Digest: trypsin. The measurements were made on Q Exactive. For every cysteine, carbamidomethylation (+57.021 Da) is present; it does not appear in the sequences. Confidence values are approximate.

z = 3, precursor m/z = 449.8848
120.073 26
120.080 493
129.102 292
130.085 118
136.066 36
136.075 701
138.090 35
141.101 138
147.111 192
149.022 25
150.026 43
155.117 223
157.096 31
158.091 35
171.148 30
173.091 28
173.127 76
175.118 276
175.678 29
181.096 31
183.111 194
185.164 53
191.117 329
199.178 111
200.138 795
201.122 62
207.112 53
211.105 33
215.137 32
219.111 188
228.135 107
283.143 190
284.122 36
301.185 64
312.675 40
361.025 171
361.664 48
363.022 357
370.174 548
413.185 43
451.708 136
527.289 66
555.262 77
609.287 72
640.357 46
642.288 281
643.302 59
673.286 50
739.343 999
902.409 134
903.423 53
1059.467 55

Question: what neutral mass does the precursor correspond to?
That works out to 1346.633 Da: (m/z − 1.00728) × 3.

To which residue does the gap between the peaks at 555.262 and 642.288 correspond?
The gap amounts to 87.026; the matching residue is serine (S) at residue mass 87.032.

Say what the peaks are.
- imm F, 120.080
- imm Y, 136.075
- y1-NH3, 158.091
- y1, 175.118
- internal AF-CO, 191.117
- a2, 200.138
- b2-NH3, 211.105
- internal AF, 219.111
- b2, 228.135
- y6-NH3++, 361.664
- y6++, 370.174
- y7++, 451.708
- y4, 555.262
- y5, 642.288
- y6, 739.343
- y7, 902.409

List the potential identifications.
1) NIAFYPSNHER, 0.99